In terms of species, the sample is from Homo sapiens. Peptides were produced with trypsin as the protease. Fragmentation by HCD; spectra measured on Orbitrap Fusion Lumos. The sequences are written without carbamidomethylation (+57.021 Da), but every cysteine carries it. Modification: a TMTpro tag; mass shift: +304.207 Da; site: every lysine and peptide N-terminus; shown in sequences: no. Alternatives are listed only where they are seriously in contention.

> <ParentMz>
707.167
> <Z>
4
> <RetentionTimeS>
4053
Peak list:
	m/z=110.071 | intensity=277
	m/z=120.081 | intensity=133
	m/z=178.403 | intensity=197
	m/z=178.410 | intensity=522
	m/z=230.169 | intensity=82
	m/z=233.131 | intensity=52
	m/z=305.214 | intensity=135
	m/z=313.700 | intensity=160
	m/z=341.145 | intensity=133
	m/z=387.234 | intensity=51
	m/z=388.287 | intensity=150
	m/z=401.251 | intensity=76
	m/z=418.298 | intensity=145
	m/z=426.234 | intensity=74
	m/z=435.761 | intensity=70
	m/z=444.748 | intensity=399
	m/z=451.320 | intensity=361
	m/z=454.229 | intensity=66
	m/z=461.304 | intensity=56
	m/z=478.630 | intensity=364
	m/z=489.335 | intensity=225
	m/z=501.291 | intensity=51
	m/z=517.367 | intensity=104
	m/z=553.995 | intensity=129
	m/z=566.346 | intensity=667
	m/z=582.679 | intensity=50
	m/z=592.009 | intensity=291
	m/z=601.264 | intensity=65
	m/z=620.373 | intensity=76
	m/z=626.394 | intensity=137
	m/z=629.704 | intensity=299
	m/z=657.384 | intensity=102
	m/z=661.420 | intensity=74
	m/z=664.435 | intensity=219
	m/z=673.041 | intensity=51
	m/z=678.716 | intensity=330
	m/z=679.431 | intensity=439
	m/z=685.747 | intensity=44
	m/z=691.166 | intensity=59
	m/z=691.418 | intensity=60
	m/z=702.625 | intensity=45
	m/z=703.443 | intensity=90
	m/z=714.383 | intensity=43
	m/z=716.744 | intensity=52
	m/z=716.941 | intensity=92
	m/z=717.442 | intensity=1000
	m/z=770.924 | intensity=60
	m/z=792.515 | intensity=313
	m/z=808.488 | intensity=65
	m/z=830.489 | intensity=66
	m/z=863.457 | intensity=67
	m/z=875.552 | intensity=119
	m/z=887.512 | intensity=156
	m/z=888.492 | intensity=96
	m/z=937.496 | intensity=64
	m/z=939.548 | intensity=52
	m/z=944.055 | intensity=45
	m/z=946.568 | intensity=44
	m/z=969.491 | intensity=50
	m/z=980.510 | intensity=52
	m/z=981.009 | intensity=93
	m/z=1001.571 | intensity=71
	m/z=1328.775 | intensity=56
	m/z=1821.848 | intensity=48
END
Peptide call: IAHFDLKPENIM[Oxidation]LLDK
Probability correct: 99%
Mods: oxidation on M12 | Matched intensity: 72% | Bonds covered: 14 of 15 | Neutral mass: 2824.639 Da
Peak identities: imm. H at 110.071 | imm. F at 120.081 | whole tag at 305.214 | b3++ at 313.700 | int. PEN at 341.145 | b4++ at 387.234 | b1 at 418.298 | b5++ at 444.748 | y1 at 451.320 | int. PENI at 454.229 | b7+++ at 478.630 | b2 at 489.335 | b6++ at 501.291 | b9+++ at 553.995 | y2 at 566.346 | b10+++ at 592.009 | int. PENIM[Oxidation] at 601.264 | b3 at 626.394 | b11+++ at 629.704 | y3-H2O at 661.420 | b12+++ at 678.716 | y3 at 679.431 | precursor-CH4SO++++ at 691.166 | precursor-CH4SO++++ M+1 at 691.418 | b7++ at 717.442 | y4 at 792.515 | int. FDLK at 808.488 | b9++ at 830.489 | y5-CH4SO at 875.552 | b10++ at 887.512 | b5 at 888.492 | y5 at 939.548 | b11++ at 944.055 | b6 at 1001.571 | y9-CH4SO at 1328.775